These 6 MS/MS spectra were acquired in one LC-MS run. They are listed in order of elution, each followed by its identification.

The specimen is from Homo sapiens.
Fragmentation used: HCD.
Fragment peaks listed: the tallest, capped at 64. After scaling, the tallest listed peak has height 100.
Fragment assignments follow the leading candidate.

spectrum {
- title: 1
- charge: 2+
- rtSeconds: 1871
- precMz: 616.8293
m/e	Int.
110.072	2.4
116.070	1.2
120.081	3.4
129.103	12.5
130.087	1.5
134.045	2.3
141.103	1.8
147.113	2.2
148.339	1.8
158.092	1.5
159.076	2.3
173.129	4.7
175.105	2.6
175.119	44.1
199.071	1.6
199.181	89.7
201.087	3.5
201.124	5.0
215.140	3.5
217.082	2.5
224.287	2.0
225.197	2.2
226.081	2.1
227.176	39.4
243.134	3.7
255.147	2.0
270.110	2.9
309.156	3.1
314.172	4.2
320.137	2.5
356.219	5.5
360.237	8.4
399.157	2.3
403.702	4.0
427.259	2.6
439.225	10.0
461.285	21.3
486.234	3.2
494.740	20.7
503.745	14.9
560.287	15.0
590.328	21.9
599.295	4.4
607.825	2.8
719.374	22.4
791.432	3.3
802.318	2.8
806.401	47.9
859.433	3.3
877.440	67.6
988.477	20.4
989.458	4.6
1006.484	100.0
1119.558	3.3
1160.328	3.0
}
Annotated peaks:
y1-NH3 158.092
int(AS) 159.076
y1 175.119
int(SE-H2O) 199.071
a2 199.181
int(EA) 201.087
int(LE-CO) 215.140
int(SE) 217.082
b2 227.176
int(LE) 243.134
int(LEA) 314.172
b3 356.219
y3 360.237
y7++ 403.702
b4 427.259
y8++ 439.225
y4 461.285
y9-H2O++ 494.740
y9++ 503.745
y10++ 560.287
y5 590.328
precursor-H2O++ 607.825
y6 719.374
y7 806.401
y8-H2O 859.433
y8 877.440
y9-H2O 988.477
y9-NH3 989.458
y9 1006.484
y10 1119.558
Candidates:
- LLEASEETGKR, 0.99

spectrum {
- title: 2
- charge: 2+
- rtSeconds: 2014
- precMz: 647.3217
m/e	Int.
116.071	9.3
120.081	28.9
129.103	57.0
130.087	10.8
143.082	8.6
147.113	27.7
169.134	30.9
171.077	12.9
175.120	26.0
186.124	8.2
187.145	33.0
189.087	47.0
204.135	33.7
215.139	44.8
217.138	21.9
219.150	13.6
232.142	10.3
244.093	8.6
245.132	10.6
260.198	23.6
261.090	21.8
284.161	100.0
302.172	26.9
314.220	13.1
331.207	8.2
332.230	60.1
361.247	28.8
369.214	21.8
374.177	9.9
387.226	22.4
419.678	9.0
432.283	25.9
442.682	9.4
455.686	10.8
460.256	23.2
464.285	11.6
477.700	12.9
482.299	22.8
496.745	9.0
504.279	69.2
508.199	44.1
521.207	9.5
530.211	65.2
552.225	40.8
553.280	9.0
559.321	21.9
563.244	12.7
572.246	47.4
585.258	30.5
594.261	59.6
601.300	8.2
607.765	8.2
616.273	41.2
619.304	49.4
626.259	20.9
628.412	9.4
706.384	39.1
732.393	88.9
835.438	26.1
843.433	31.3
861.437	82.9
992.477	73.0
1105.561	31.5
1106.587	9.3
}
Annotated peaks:
y1-H2O 129.103
y1-NH3 130.087
y1 147.113
b2-H2O 171.077
y2-H2O 186.124
int(TL-CO) 187.145
b2 189.087
y2 204.135
int(TL) 215.139
int(LM-CO) 217.138
int(LM) 245.132
int(ME) 261.090
b3-H2O 284.161
b3 302.172
y3-H2O 314.220
y3 332.230
int(LME) 374.177
y9++ 496.745
y5 504.279
y10++ 553.280
y6-H2O 601.300
y6 619.304
y7 732.393
y8-H2O 843.433
y8 861.437
y9 992.477
y10 1105.561
Candidates:
- STLMEIDGDKGK, 0.99

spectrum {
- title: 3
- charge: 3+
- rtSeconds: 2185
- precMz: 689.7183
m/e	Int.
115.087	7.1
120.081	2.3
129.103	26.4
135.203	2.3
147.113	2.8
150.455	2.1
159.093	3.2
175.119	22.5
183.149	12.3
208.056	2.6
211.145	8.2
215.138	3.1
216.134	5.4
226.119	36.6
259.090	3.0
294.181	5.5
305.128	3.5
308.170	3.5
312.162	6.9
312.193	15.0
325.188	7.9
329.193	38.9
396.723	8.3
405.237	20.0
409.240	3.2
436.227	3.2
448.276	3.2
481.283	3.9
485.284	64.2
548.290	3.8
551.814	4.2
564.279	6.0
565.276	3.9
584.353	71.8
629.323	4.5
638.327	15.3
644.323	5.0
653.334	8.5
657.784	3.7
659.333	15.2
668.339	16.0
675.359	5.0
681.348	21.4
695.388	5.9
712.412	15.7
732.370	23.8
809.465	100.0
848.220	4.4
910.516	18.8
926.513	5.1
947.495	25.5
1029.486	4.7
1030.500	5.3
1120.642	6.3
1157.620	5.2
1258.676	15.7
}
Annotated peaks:
y1 175.119
int(PL-CO) 183.149
int(PL) 211.145
int(LT) 215.138
b2 216.134
int(PQ) 226.119
int(PLT-H2O) 294.181
int(PLT) 312.193
int(PQV) 325.188
y3 329.193
y8-NH3++ 396.723
y8++ 405.237
b5 481.283
y5 485.284
y6 584.353
y7-NH3 695.388
y7 712.412
y8 809.465
y9 910.516
y20++ 926.513
b11 947.495
y11 1120.642
b14 1258.676
Candidates:
- SKPPAGGPSPAPLTPQVGVPGR, 0.90

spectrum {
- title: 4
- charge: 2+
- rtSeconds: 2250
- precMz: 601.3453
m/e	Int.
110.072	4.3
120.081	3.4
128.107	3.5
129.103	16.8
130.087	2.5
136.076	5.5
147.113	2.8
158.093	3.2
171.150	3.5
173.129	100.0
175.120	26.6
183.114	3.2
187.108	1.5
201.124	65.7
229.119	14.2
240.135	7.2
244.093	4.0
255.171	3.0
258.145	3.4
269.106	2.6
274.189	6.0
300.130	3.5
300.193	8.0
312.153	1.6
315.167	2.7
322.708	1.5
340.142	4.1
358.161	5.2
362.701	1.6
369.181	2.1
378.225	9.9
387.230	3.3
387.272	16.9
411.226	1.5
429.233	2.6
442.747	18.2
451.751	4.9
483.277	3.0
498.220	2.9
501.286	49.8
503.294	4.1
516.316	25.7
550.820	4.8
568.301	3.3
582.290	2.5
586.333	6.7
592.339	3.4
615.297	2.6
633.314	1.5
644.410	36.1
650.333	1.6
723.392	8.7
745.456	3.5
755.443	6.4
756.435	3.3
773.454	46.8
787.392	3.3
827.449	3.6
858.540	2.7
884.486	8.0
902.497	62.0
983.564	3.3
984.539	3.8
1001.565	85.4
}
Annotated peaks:
y1-NH3 158.093
a2 173.129
y1 175.120
b2-H2O 183.114
b2 201.124
int(VE) 229.119
int(EK-H2O) 240.135
int(EK) 258.145
y2 274.189
b3 300.193
y5++ 322.708
int(VEE) 358.161
y6-H2O++ 378.225
y6++ 387.230
y3 387.272
b4-H2O 411.226
b4 429.233
y7-H2O++ 442.747
y7++ 451.751
y8++ 501.286
y4 516.316
y9++ 550.820
precursor-H2O++ 592.339
y5 644.410
y6-H2O 755.443
y6 773.454
y7-H2O 884.486
y7 902.497
y8-H2O 983.564
y8-NH3 984.539
y8 1001.565
Candidates:
- TVVEEKELVR, 0.99

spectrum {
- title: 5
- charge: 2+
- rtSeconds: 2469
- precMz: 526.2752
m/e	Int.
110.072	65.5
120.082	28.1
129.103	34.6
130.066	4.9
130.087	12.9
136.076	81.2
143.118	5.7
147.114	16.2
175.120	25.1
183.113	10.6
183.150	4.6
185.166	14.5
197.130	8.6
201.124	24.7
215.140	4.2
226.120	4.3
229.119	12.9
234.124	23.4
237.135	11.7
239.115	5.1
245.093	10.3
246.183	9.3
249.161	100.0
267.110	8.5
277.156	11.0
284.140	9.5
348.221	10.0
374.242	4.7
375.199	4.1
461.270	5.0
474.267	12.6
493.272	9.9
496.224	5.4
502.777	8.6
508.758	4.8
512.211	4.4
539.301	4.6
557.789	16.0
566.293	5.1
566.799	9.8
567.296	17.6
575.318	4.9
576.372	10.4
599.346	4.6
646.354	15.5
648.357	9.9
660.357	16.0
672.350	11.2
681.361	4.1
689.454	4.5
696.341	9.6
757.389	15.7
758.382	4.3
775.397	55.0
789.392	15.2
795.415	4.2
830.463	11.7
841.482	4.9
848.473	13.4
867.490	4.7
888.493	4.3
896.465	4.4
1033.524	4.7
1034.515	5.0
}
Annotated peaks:
y1-H2O 129.103
y1-NH3 130.087
immonium Y 136.076
y1 147.114
y2 246.183
a2 249.161
b2 277.156
y4 374.242
y5 461.270
y6 575.318
y7 646.354
y8-H2O 757.389
y8 775.397
Candidates:
- YIEANSGAVK, 0.99

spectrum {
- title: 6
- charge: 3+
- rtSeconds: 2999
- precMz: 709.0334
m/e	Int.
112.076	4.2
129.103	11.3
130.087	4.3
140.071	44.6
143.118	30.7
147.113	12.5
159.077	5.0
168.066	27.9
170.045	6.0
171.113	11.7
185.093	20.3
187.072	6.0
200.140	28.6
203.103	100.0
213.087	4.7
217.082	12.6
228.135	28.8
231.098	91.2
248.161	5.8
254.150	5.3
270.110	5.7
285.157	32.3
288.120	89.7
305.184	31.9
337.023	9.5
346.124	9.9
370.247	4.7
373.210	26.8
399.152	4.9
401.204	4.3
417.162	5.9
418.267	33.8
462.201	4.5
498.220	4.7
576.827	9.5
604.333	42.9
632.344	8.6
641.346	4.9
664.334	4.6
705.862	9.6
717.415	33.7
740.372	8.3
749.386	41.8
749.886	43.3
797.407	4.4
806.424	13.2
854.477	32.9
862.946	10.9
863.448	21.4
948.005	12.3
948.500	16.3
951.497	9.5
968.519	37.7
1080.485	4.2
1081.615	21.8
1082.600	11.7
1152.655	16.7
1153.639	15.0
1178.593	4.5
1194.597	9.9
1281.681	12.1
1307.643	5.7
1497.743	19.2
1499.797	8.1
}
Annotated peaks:
y1-H2O 129.103
y1-NH3 130.087
int(GI-CO) 143.118
y1 147.113
int(GT) 159.077
int(GI) 171.113
int(EG) 187.072
int(IN-CO) 200.140
a2 203.103
b2-H2O 213.087
int(SE) 217.082
int(IN) 228.135
b2 231.098
y2 248.161
b3-H2O 270.110
int(GIN) 285.157
b3 288.120
y3 305.184
int(SEE) 346.124
a4 373.210
b4 401.204
int(SEEA) 417.162
y4 418.267
b5-NH3 498.220
y11++ 576.827
y6 604.333
y12-H2O++ 632.344
y12++ 641.346
y13++ 705.862
y7 717.415
y14-H2O++ 740.372
y14++ 749.386
y14++ M+1 749.886
y15-NH3++ 797.407
y8 854.477
y16++ 862.946
y16++ M+1 863.448
y18++ 948.005
y18++ M+1 948.500
y9-NH3 951.497
y9 968.519
y10 1081.615
y12 1281.681
y14 1497.743
Candidates:
- TEGINISEEALNHLGEIGTK, 0.99